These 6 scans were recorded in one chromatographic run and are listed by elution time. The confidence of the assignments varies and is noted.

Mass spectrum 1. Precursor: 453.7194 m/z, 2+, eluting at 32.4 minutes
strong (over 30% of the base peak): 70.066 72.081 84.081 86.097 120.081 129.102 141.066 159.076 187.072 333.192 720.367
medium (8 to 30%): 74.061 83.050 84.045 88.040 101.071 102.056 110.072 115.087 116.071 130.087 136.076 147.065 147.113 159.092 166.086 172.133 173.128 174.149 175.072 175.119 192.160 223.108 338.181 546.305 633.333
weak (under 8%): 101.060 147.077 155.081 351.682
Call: AN[Deamidated]SSGGVWK (very high)
Peaks accounted for:
- b2, 187.072
- immonium V, 72.081
- a2, 159.076
- y1-H2O, 129.102
- y2, 333.192
- immonium K-NH3, 84.081
- y7, 720.367
- y1, 147.113
- y5, 546.305
- y6, 633.333
- y1-NH3, 130.087
- immonium W, 159.092
- y7-H2O^2, 351.682

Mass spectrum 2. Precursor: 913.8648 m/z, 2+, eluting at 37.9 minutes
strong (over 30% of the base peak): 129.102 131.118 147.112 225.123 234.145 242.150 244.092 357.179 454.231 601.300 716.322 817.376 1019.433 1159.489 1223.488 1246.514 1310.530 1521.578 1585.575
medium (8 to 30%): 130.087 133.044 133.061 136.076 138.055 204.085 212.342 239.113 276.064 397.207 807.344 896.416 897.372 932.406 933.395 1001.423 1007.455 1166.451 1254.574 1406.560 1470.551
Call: LQNC[+58.0055]SGM[+15.9949]SDTDFGYSK (high)
Peaks accounted for:
- b2, 242.150
- y5, 601.300
- y2, 234.145
- y4, 454.231
- y9, 1019.433
- y14, 1585.575
- y14-CH4SO, 1521.578
- b2-NH3, 225.123
- y11, 1223.488
- y12, 1310.530
- y11-CH4SO, 1159.489
- y7, 817.376
- y1-H2O, 129.102
- y6, 716.322
- y1, 147.112
- y3, 397.207
- immonium Y, 136.076
- internal-NC[+58.0055], 276.064
- y8, 932.406
- y1-NH3, 130.087
- y10, 1166.451
- y9-H2O, 1001.423

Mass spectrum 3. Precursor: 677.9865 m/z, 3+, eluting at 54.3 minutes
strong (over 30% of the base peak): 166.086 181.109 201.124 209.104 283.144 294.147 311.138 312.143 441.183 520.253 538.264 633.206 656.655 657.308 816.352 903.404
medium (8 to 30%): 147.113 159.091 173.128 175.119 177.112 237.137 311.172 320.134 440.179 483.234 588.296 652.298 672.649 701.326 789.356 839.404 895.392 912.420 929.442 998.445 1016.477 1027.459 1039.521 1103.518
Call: HAESIYN[Deamidated]ISINHTQEM[Oxidation]K (very high)
Peaks accounted for:
- b7, 816.352
- b2, 209.104
- b5, 538.264
- y7, 903.404
- p-CH4SO^3, 656.655
- internal-SI, 201.124
- a2, 181.109
- y2, 294.147
- y11-H2O^2, 657.308
- b5-H2O, 520.253
- internal-SI-CO, 173.128
- y14-NH3^2, 839.404
- y9, 1103.518
- y9-CH4SO, 1039.521
- b9, 1016.477
- b8, 929.442
- y5, 652.298
- y1, 147.113
- b6, 701.326
- y15^2, 912.420
- b3-H2O, 320.134
- y6, 789.356
- y5-CH4SO, 588.296

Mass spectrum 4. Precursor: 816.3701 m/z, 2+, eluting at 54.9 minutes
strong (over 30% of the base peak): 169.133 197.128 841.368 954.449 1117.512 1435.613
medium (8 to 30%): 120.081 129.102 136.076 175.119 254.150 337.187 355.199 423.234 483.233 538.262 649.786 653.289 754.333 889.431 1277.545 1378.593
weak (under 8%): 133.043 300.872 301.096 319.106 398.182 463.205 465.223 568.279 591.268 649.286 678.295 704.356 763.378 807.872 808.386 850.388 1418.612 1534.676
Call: PVGTC[+58.0055]YLSTDNFTR (moderate)
Peaks accounted for:
- a2, 169.133
- y12, 1435.613
- b2, 197.128
- y3, 423.234
- y10, 1277.545
- b3, 254.150
- y1, 175.119
- immonium Y, 136.076
- b4, 355.199
- y11, 1378.593
- b4-H2O, 337.187
- immonium F, 120.081
- y13, 1534.676

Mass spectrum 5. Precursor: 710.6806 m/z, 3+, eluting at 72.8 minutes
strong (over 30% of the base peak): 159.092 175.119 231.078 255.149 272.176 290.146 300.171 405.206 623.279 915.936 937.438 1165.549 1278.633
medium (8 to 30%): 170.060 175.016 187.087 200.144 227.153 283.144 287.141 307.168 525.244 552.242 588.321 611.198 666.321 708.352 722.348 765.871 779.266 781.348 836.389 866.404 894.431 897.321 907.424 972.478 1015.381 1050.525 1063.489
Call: WLVSDNHLN[Deamidated]ITNVAFDDR (very high)
Peaks accounted for:
- a2, 272.176
- y5, 623.279
- y10, 1165.549
- immonium W, 159.092
- y2, 290.146
- y16^2, 915.936
- b2, 300.171
- y8, 937.438
- y11, 1278.633
- y1, 175.119
- y7, 836.389
- y15^2, 866.404
- y4, 552.242
- y9, 1050.525
- y16-NH3^2, 907.424
- y6, 722.348
- y17^2, 972.478
- y12^2, 708.352
- b9-NH3, 1063.489

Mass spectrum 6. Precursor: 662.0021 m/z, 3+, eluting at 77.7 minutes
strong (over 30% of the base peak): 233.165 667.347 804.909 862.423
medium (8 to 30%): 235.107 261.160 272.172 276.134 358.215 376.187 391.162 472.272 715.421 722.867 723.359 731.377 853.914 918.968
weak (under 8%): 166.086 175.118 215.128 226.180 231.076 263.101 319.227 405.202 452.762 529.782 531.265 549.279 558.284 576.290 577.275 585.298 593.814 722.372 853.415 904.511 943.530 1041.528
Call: FIDFQFQDLN[Deamidated]SSLRPR (very high)
Peaks accounted for:
- y14^2, 862.423
- a2, 233.165
- y13^2, 804.909
- y11^2, 667.347
- y6, 715.421
- b3, 376.187
- y8^2, 472.272
- y12^2, 731.377
- y6^2, 358.215
- y12-NH3^2, 722.867
- b2, 261.160
- y15^2, 918.968
- y2, 272.172
- internal-DF-CO, 235.107
- y14-NH3^2, 853.914
- internal-FQ, 276.134
- internal-DFQ, 391.162
- y10^2, 593.814
- y12-H2O^2, 722.372
- y9^2, 529.782
- y8, 943.530
- internal-DF, 263.101
- y14-H2O^2, 853.415
- y9-NH3, 1041.528
- y1, 175.118
- y10-NH3^2, 585.298

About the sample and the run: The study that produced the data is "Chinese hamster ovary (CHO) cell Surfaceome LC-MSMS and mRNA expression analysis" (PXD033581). The sample under study is from Cricetulus griseus. Recorded for this sample: strain: CHO cells; material: cells; extract: cell surface capture N-glycopeptides (biotin hydrazide, streptavidin, PNGaseF release). Protease: trypsin. MS instrument: Q Exactive HF-X.